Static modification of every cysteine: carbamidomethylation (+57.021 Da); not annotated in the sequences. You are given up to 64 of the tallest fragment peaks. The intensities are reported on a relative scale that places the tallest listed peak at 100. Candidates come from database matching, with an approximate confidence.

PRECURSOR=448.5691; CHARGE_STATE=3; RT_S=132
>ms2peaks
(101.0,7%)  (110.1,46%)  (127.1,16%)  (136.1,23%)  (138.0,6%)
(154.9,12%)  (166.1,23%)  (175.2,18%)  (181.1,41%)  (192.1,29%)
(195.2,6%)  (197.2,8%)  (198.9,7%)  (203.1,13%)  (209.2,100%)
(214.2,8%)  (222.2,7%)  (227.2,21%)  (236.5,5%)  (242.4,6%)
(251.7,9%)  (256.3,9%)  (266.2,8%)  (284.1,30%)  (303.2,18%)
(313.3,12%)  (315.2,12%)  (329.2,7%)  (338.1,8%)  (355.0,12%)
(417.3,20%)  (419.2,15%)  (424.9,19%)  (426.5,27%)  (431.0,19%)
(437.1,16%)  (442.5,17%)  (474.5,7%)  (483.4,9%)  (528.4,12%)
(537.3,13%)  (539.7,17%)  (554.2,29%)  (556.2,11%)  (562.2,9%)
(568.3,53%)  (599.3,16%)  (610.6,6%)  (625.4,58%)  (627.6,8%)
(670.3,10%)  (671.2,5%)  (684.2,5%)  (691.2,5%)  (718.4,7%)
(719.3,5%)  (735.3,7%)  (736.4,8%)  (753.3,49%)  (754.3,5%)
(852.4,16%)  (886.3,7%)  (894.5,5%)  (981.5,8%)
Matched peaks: {"y1+": 175.2, "y2+": 303.2, "y3+": 417.3, "y4+": 554.2, "y5+": 625.4, "y5++": 313.3, "y6+": 753.3, "y7+": 852.4, "y8+": 981.5, "y9++": 539.7, "y10++": 568.3, "b2+": 209.2, "b3+": 266.2, "y4-NH3+": 537.3, "a2+": 181.1, "imm H": 110.1, "y6+ M+1": 754.3}
Top hit: AHGPEVQAHNKR
Probability: 99%
Modifications: none
Chemical formula: C56H90N22O17
Error: +0.0 ppm
Explained intensity: 49%
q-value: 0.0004
Neutral mass: 1342.685 Da
Order taken from the database: A1-H2

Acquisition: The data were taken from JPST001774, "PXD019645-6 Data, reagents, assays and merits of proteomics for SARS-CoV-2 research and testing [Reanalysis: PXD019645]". The data also support Vero E6 genome annotation and spectral libraries for DIA and PRM assays of viral proteins. Digest: trypsin. The mass spectrometer used for acquisition was Orbitrap Fusion Lumos. Fragment tolerance: 0.5 m/z.